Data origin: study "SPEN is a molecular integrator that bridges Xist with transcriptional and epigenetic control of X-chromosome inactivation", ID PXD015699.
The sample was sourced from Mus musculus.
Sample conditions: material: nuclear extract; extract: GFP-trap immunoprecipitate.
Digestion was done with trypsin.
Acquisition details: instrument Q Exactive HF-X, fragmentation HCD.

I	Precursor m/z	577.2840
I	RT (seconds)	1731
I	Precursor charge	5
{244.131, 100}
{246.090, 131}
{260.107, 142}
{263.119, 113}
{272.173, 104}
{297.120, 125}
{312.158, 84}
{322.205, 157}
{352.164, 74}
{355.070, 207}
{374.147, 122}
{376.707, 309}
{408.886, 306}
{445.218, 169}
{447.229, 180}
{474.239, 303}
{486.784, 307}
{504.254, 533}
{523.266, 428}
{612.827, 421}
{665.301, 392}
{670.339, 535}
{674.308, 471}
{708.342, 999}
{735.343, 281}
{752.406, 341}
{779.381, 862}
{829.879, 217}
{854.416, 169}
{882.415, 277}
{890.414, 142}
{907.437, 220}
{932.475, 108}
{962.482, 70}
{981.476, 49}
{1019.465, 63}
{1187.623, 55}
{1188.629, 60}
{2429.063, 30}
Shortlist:
1) RTGYEQFHSGPSPVDHDSLESKRPR	0.90
Backbone bonds with an ion: 9 of 24
Protein: Nuclear receptor corepressor 1 (Ncor1, Q5RIM6)
Location: 87-111
Precursor neutral mass: 2881.384 Da
Order taken from the database: R1-Q6, S9-S12, P13-V14, H16-D17, S18-E20, S21-R23, P24-R25
Peak identities: 272.173 is y2, 312.158 is internal PVD, 322.205 is y5^2, 352.164 is internal VDH, 408.886 is y10^3, 447.229 is y11^3, 486.784 is y8^2, 612.827 is y10^2, 665.301 is b12-H2O^2, 670.339 is y11^2, 674.308 is b12^2, 735.343 is b6, 829.879 is b15^2, 854.416 is a7, 882.415 is b7, 932.475 is y17^2, 1019.465 is b8